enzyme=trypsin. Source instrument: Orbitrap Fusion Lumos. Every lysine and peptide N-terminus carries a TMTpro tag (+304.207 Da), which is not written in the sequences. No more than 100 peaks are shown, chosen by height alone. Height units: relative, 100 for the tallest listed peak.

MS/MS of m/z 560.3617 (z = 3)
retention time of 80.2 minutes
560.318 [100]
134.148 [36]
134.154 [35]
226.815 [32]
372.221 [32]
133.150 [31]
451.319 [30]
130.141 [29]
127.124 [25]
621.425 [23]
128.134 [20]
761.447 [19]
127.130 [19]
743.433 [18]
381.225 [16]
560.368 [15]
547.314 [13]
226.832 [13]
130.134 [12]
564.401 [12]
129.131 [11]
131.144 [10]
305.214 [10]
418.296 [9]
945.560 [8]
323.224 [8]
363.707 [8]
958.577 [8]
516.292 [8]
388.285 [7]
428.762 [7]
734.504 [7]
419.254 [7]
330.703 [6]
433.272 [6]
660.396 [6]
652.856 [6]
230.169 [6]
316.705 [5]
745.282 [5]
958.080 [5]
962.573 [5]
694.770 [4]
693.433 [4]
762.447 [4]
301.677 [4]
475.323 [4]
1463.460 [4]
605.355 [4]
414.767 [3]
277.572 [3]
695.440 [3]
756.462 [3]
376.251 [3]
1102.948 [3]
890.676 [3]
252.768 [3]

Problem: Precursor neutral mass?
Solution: By the relation M = (m/z − 1.00728) × 3, M is 1678.063 Da.

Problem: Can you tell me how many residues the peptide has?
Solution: Residues: 10.

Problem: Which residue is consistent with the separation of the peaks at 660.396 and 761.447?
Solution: The interval measures 101.051 and matches threonine (T), residue mass 101.048.

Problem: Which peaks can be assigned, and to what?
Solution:
y1	451.319
y2	564.401
y3	621.425
y4	734.504
b1	433.272
b2	547.314
b3	660.396
b4	761.447
b6	945.560
b4-H2O	743.433
tag ion	305.214
reporter	127.124
reporter	127.130
reporter	128.134
reporter	129.131
reporter	130.134
reporter	130.141
reporter	131.144
reporter	133.150
reporter	134.148
reporter	134.154
b4 isotope	762.447

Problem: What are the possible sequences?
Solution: QNITIALGLK [confident]

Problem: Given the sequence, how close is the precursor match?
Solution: From the calculated m/z, 560.3619, an error of -0.3 ppm follows.

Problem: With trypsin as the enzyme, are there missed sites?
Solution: No, none.

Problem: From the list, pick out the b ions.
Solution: b1, b2, b3, b4 and b6.